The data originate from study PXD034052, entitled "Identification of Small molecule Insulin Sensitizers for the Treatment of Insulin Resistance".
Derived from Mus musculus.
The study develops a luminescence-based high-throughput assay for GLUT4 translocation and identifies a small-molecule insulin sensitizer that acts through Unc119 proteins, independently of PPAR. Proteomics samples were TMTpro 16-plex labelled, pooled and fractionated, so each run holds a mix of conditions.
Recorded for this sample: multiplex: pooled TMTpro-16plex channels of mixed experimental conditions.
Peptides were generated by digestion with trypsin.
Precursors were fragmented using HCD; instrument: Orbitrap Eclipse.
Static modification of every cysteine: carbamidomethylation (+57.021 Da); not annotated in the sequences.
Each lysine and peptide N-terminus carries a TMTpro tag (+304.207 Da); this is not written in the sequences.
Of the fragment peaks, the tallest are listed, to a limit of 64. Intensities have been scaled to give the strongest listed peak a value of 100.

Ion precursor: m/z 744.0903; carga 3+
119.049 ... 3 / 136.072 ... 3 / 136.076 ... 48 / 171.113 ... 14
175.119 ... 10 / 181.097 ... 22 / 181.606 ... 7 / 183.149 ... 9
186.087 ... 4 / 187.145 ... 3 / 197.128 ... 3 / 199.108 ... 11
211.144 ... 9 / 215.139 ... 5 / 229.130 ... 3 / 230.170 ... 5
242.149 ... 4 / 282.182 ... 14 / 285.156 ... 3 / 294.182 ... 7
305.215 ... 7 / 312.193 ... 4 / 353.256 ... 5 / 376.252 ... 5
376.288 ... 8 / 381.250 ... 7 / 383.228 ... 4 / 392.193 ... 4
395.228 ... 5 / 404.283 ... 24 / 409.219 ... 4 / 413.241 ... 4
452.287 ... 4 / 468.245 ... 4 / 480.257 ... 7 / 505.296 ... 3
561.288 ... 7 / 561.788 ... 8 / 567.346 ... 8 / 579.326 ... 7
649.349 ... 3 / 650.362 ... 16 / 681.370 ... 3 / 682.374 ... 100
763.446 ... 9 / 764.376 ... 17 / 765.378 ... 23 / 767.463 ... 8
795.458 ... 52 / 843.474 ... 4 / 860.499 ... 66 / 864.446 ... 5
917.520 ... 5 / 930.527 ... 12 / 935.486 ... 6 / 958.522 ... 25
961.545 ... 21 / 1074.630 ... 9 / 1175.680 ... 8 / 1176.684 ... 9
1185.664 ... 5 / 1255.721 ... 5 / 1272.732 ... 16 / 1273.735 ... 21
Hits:
- VYDLYPTLTPLAVAYAR | very high
Formula: C100[13C]7H165N21[15N]2O28 | Share of listed intensity explained: 82% | Neutral mass: 2229.249 Da | Specificity: one end was not made by the enzyme | Stretches of unproven order: Y15-A16
Ions assigned: y1 (175.12) | y3 (409.22) | y4 (480.26) | y5 (579.33) | y6 (650.36) | y7 (763.45) | y8 (860.50) | y9 (961.55) | y10 (1074.63) | y11 (1175.68) | y12 (1272.73) | b1 (404.28) | b2 (567.35) | b3 (682.37) | b4 (795.46) | b5 (958.52) | y2-NH3 (229.13) | y3-NH3 (392.19) | y8-NH3 (843.47) | a1 (376.29) | a4 (767.46) | a5 (930.53) | internal-AV (171.11) | internal-PT-H2O (181.10) | internal-PL-CO (183.15) | internal-TL-CO (187.15) | internal-TL-H2O (197.13) | internal-PT (199.11) | internal-PL (211.14) | internal-TL (215.14) | internal-AVA (242.15) | internal-PLA (282.18) | internal-PTL-H2O (294.18) | internal-PTL (312.19) | internal-PLAV (381.25) | internal-TPLA (383.23) | internal-PTLT (413.24) | internal-PLAVA (452.29) | immonium Y (136.08) | cleaved tag (305.22) | y11 iso1 (1176.68) | y12 iso1 (1273.74)